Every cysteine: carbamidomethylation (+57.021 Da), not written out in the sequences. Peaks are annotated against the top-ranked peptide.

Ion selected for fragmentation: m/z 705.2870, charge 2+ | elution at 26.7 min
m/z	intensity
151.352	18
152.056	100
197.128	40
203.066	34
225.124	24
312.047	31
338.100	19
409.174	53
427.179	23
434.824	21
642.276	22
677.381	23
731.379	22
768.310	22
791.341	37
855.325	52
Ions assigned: 409.17 = y3 +M(ox)DK; 768.31 = y6 +CAQ; 855.33 = y7 +S; 225.12 = b2 +(pyro)-QL; 427.18 = b4 +SD; 642.28 = b6 +QS; 197.13 = a2; 203.07 = internal SD
Assignment: (pyro)-QLSDQSCAQM(ox)DK
Match confidence: 90%
Chemical formula: C54H88N16O24S2
Error: -0.3 ppm
Intensity explained: 50%
Bond coverage: 5 of 11
Residues the ladder does not order: Q1-L2, S3-D4, C7-Q9, M10-K12

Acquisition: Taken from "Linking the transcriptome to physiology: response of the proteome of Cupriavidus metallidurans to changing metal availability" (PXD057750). Source organism: Cupriavidus metallidurans CH34. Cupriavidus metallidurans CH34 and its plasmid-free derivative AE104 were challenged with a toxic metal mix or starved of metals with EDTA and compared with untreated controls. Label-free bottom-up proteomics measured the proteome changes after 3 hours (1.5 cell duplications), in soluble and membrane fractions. Experimental condition: medium: Tris-buffered mineral salt medium with sodium gluconate. Proteolysis: trypsin. Precursors were fragmented using HCD; instrument: Orbitrap Exploris 480.